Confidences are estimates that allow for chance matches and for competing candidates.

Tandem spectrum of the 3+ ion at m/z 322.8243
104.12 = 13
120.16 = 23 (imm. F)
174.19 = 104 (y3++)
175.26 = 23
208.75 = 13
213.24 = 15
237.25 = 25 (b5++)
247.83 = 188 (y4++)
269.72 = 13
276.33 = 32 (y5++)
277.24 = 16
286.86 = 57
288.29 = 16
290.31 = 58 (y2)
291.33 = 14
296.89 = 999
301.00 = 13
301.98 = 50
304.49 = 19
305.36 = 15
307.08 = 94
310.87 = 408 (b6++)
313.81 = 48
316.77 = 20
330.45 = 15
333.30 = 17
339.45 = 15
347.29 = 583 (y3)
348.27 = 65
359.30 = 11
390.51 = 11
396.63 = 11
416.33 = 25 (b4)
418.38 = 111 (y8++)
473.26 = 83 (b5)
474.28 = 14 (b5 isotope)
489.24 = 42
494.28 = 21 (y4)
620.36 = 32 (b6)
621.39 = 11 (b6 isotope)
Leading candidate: MR[Methyl]GGGFGDR
Confidence: confident, 99%
Could also be: n/a
Elemental formula: C39H63N15O12S; Calculated mass: 965.4501 Da; Error: +1.0 ppm; Intensity explained: 51%; Bonds covered: 5 of 8; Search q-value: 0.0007; Taxon: Homo sapiens; Residues the ladder does not order: R2-G4, D8-R9

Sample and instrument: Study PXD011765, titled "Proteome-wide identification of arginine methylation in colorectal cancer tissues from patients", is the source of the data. Sample species: Homo sapiens. The study maps monomethyl-arginine and asymmetric dimethyl-arginine sites at proteome level in colorectal cancer tissue. Tissue extracts from 10 patients with stage II and III disease were pooled, digested, and methylarginine peptides were enriched with either an MMA or an ADMA motif antibody kit. Each enrichment was analysed by replicate injections. Recorded for this sample: material: colon tumour tissue, pooled from 10 patients; clinical group: colorectal cancer stage II and III. Digestion of the proteins employed trypsin. Mass spectrometer LTQ Orbitrap Velos, fragmentation CID. MS2 resolution: low (0.5 m/z tolerance).